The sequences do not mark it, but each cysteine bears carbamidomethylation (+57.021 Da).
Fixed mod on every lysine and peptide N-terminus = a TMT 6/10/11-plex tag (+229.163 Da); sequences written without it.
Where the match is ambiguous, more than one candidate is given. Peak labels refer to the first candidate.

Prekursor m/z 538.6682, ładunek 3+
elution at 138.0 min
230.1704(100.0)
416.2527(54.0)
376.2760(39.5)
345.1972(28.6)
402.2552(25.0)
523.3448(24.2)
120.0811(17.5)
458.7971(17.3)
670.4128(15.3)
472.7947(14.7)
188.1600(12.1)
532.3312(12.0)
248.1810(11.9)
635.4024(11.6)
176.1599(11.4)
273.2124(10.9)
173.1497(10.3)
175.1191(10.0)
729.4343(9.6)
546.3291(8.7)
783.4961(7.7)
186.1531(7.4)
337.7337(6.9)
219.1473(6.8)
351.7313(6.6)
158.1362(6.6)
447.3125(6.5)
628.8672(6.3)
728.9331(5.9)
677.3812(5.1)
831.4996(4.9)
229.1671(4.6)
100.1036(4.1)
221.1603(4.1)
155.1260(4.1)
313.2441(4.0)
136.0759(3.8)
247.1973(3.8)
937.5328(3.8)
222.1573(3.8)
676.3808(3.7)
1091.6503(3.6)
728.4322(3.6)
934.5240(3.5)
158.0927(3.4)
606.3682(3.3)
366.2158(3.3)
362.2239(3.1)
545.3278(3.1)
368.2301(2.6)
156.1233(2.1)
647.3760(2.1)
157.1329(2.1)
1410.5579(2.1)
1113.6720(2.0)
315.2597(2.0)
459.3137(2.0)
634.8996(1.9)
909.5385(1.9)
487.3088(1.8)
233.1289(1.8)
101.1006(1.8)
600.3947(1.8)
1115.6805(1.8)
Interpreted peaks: {"120.0811": "imm. F", "230.1704": "tag ion", "345.1972": "b1", "351.7313": "b2^2+", "376.2760": "y1", "416.2527": "b3^2+", "472.7947": "b4^2+", "523.3448": "y2", "546.3291": "b5^2+", "600.3947": "internal-KEL", "635.4024": "y6^2+", "670.4128": "y3", "783.4961": "y4", "831.4996": "b3", "1091.6503": "b5"}
Candidates, best first:
* DKELFFK (firm, 99%)
Modified residues: only the fixed ones | Formula: C69[13C]12H127N12[15N]3O18 | Monoisotopic mass: 1612.9797 Da | Explained intensity: 55% | Observed mass: 1612.983 Da

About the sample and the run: Sampled organism(s): Emiliania huxleyi. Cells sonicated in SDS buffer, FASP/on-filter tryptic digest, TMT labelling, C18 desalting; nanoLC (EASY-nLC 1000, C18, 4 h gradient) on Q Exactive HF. Digested with trypsin. Instrument: Q Exactive HF, HCD.